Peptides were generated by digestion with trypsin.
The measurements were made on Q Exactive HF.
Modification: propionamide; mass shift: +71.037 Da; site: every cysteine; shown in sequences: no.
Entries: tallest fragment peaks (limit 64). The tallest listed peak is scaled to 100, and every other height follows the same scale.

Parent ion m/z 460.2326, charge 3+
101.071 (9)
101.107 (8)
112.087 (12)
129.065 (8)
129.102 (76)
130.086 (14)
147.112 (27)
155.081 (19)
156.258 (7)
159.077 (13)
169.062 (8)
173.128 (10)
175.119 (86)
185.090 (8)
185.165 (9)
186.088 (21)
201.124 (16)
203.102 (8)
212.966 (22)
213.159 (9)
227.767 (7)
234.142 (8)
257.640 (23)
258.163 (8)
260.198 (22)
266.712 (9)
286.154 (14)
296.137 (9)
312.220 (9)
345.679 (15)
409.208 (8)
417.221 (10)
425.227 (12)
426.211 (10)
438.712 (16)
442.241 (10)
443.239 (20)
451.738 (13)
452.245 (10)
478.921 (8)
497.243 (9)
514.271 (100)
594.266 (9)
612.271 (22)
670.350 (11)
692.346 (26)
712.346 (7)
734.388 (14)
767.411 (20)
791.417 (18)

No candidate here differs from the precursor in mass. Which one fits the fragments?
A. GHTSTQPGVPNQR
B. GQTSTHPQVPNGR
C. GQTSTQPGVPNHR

A

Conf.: 0.99
Peak annotations: y4 at 514.27; y1 at 175.12; y4(2+) at 257.64; b6 at 612.27; y7 at 767.41; y2-NH3 at 286.15; immonium R-NH3 at 112.09; y6 at 670.35; y3 at 417.22; b3 at 296.14; immonium Q at 101.07; y4-NH3 at 497.24; b6-H2O at 594.27